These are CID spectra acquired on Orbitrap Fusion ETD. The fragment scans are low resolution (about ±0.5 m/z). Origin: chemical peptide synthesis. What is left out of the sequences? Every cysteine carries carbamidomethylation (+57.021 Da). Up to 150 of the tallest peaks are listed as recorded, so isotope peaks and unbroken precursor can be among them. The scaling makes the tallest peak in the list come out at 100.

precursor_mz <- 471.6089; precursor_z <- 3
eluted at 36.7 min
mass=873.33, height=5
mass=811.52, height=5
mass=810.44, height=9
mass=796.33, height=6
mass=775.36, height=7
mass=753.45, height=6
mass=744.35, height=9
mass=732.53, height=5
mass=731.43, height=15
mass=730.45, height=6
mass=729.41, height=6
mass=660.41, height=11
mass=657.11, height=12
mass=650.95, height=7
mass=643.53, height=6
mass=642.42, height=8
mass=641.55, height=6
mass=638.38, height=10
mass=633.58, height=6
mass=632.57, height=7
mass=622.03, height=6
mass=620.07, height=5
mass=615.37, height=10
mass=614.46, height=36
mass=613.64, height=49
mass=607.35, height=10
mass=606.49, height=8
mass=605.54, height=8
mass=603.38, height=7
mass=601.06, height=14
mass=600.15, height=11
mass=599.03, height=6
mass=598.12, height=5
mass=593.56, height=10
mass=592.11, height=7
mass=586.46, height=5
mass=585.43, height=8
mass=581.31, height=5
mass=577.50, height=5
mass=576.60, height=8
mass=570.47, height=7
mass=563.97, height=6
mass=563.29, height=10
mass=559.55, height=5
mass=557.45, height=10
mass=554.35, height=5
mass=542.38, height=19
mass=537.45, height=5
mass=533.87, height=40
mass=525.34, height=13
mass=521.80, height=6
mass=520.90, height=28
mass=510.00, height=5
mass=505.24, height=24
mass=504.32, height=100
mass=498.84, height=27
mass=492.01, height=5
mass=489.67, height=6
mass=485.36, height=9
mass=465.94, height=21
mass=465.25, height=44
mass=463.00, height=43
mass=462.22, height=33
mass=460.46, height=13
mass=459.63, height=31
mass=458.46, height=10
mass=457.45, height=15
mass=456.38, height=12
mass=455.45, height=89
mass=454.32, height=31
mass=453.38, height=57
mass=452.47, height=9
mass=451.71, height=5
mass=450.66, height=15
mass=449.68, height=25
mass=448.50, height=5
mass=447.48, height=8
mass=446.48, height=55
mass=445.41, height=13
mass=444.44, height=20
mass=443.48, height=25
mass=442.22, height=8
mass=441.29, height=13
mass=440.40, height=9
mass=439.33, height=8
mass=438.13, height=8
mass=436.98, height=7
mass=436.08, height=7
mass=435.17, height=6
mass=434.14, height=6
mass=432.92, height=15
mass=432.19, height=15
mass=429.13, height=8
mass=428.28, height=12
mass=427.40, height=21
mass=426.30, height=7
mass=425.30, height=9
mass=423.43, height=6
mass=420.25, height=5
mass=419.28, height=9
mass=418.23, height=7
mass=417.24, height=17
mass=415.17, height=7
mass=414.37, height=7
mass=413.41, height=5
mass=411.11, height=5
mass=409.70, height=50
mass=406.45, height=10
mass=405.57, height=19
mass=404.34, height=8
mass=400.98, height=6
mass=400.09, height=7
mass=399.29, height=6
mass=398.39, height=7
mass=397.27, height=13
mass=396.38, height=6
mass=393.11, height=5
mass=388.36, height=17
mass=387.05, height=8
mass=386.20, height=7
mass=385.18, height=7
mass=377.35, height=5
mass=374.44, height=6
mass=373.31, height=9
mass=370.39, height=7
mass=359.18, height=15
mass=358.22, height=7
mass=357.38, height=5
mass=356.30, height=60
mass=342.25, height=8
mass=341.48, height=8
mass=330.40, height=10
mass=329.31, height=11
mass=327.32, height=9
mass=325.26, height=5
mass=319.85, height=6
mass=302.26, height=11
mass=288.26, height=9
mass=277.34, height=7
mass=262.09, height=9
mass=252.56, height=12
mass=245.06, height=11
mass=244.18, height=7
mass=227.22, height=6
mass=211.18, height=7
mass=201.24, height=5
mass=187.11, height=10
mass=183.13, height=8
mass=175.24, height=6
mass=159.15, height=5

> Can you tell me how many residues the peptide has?
A total of 13 residues.

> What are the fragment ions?
mz,ion
288.26,y2
329.31,b3
388.36,y7++
417.24,y3
446.48,b9-H2O++
455.45,b9++
465.94,parent-H2O+++
498.84,b10++
504.32,y4
505.24,y4 isotope
525.34,b5
563.29,b11++
603.38,y5
638.38,b6
660.41,y6
753.45,b7
775.36,y7
810.44,b8
811.52,b8 isotope

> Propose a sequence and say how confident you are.
KLSPVLDGVSELR
Probability: 99%

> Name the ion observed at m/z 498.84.
m/z: 498.84 | Ion: b10++ | Description: the first 10 residues (KLSPVLDGVS), charge 2+

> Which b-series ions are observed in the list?
b3, b5, b6, b7, b8, b9, b10 and b11.